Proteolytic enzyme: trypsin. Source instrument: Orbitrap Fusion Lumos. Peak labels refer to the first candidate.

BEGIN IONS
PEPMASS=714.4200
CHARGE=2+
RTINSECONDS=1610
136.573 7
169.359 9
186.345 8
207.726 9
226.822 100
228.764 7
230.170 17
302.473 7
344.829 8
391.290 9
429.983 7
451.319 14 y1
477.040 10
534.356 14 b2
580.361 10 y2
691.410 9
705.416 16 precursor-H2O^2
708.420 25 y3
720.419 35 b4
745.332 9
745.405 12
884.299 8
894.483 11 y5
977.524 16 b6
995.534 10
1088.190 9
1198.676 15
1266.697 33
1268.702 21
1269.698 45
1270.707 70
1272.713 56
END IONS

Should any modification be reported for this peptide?
Yes (a TMTpro tag on K2 and a TMTpro tag on K7).

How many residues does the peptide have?
Length: 7 residues.

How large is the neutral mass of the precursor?
Applying (m/z − 1.00728) × 2 yields 1426.825 Da.

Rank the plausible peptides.
TK[+304.2071]ADQEK[+304.2071] (confidence 0.95)